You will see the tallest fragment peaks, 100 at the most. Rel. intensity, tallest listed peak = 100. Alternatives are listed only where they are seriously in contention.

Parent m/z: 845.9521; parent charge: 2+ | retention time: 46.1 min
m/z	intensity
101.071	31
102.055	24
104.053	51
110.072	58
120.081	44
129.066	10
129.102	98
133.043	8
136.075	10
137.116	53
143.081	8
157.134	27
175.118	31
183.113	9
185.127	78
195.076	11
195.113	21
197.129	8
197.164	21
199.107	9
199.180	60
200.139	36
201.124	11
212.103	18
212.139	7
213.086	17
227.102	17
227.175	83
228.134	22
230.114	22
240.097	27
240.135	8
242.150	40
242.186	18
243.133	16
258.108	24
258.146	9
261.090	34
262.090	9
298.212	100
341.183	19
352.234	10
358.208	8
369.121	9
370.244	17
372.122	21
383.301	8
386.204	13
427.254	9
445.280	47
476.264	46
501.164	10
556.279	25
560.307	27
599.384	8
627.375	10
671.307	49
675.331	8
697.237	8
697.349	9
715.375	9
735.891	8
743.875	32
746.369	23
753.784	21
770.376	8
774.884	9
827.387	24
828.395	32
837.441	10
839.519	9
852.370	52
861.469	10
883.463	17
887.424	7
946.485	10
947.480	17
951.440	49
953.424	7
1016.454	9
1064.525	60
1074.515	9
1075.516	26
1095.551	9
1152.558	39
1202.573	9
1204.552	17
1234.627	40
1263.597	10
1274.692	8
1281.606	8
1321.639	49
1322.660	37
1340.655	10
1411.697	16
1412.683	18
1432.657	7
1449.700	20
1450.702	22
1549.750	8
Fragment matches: y1 +R = 175.12 | y4 +VMA = 476.26 | y7 +C[+57.0215]TD = 852.37 | y8 +V = 951.44 | y9 +L = 1064.53 | y11 +GI = 1234.63 | y12 +S = 1321.64 | y13 +Q = 1449.70 | b2 +KL = 242.19 | b3 +Q = 370.24 | b6 +SGI = 627.38 | b3-H2O = 352.23 | a6 = 599.38 | parent-NH3²⁺ = 837.44 | int(SGI-H2O) = 240.14 | int(SGI) = 258.15 | int(LQSG) = 386.20 | imm Q = 101.07 | imm M = 104.05 | imm C(cam) = 133.04 | y13 isotope = 1450.70
Best candidate: KLQSGILVC[+57.0215]TDVMAR - near certain, 99%
Calculated mass: 1689.8906 Da; Error: -0.6 ppm; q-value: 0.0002; Organism: Homo sapiens; Measured neutral mass: 1689.890 Da; Stretches of unproven order: K1-L2, G5-I6, C9-D11, V12-A14

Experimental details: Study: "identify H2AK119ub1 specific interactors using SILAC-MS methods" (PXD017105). The sample material stems from Homo sapiens. Sample details: strain: HEK293T; material: nuclear extract pull-down; extract: mononucleosome pull-down, in-gel digest; bait: H2AK119ub1 mononucleosome and unmodified H2A mononucleosome mixed. Proteolysis was carried out with trypsin. MS/MS on Q Exactive, fragmentation by HCD.